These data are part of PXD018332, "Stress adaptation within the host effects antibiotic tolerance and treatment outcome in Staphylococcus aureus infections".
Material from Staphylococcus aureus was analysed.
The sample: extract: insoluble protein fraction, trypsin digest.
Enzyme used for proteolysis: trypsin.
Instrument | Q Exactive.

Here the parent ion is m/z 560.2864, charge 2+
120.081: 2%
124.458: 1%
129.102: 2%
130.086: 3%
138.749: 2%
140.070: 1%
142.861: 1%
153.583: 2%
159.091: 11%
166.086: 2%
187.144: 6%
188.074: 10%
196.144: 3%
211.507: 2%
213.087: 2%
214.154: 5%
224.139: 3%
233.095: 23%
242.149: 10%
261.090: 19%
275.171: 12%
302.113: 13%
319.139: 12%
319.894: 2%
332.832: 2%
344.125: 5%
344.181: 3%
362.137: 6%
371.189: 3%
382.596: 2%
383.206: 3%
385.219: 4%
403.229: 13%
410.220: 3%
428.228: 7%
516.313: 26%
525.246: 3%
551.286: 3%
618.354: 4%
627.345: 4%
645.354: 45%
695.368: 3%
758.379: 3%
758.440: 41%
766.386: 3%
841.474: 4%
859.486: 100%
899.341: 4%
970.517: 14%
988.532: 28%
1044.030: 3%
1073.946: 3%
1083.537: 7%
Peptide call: METLELQGAK
Confidence in the match: fairly confident
Chemical formula: C47H82N12O17S | Precursor mass error: -5.3 ppm | Intensity explained: 75% | Backbone bonds with an ion: 7 of 9 | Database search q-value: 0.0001 | Order not shown by the fragments: G8-K10
Explained peaks:
120.081: 2% ?
124.458: 1% ?
129.102: 2% y1-H2O
130.086: 3% y1-NH3
138.749: 2% ?
140.070: 1% ?
142.861: 1% ?
153.583: 2% ?
159.091: 11% ?
166.086: 2% ?
187.144: 6% ?
188.074: 10% ?
196.144: 3% ?
211.507: 2% ?
213.087: 2% ?
214.154: 5% int. LQ-CO
224.139: 3% ?
233.095: 23% a2
242.149: 10% int. LQ
261.090: 19% b2
275.171: 12% y3
302.113: 13% ?
319.139: 12% ?
319.894: 2% ?
332.832: 2% ?
344.125: 5% b3-H2O
344.181: 3% int. ETL
362.137: 6% b3
371.189: 3% int. ELQ
382.596: 2% ?
383.206: 3% ?
385.219: 4% y4-H2O
403.229: 13% y4
410.220: 3% ?
428.228: 7% ?
516.313: 26% y5
525.246: 3% ?
551.286: 3% prec-H2O++
618.354: 4% ?
627.345: 4% y6-H2O
645.354: 45% y6
695.368: 3% ?
758.379: 3% ?
758.440: 41% y7
766.386: 3% ?
841.474: 4% y8-H2O
859.486: 100% y8
899.341: 4% ?
970.517: 14% y9-H2O
988.532: 28% y9
1044.030: 3% ?
1073.946: 3% ?
1083.537: 7% ?